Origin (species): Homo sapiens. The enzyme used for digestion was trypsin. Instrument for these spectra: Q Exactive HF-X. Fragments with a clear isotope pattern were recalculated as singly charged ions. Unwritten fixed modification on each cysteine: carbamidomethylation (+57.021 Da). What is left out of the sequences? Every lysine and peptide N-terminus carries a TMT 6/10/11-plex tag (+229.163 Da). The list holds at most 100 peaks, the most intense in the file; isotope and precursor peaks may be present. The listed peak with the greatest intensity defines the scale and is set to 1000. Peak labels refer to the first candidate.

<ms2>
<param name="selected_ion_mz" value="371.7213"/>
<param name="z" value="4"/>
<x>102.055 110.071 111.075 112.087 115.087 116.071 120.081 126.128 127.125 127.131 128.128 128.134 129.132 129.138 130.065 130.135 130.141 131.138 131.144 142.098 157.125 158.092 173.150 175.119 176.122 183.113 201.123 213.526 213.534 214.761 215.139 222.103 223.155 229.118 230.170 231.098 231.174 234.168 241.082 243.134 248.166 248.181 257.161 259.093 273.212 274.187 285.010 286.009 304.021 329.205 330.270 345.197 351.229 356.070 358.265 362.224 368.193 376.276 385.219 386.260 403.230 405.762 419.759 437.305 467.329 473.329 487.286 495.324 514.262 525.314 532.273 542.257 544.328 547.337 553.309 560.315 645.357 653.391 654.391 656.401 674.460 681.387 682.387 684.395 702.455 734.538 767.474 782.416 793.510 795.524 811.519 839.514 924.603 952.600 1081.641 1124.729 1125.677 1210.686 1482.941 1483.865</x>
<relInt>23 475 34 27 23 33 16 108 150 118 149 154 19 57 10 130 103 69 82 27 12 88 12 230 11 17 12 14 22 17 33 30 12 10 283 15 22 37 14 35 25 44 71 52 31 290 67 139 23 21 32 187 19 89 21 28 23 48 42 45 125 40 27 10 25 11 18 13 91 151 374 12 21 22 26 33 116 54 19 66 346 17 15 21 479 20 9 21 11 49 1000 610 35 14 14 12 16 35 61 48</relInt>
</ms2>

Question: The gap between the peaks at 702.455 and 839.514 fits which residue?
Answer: They sit 137.059 apart, and that matches histidine (H) (residue mass 137.059).

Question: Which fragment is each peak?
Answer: y1 at 175.119 | y2 at 274.187 | y3 at 403.230 | y4 at 532.273 | y5 at 645.357 | y6 at 782.416 | b1 at 345.197 | b2 at 702.455 | b3 at 839.514 | b4 at 952.600 | b5 at 1081.641 | b6 at 1210.686 | y1-17 at 158.092 | y2-17 at 257.161 | y3-18 at 385.219 | y4-18 at 514.262 | a2 at 674.460 | a3 at 811.519 | a4 at 924.603 | precursor at 1483.865 | internal EV-28 at 201.123 | internal IE-28 at 215.139 | internal EV at 229.118 | internal EE-28 at 231.098 | internal EE-18 at 241.082 | internal IE at 243.134 | internal EE at 259.093 | internal KH-28 at 467.329 | internal KH at 495.324 | imm. E at 102.055 | imm. H at 110.071 | imm. R-17 at 112.087 | cleaved tag at 230.170 | reporter ion at 126.128 | reporter ion at 127.125 | reporter ion at 127.131 | reporter ion at 128.128 | reporter ion at 128.134 | reporter ion at 129.132 | reporter ion at 129.138 | reporter ion at 130.135 | reporter ion at 130.141 | reporter ion at 131.138 | reporter ion at 131.144 | imm. H iso1 at 111.075 | y1 iso1 at 176.122 | cleaved tag iso1 at 231.174

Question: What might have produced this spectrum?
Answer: {"DKHIEEVR": 0.99}

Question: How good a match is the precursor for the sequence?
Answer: The m/z should be 371.7213 in theory, so the error is 0.0 ppm.

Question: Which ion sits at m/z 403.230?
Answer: The ion y3 gives the peak at m/z 403.230; it corresponds to the last 3 residues (EVR), charge 1+.

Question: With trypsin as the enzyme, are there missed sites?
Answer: 1, C-terminal to K2.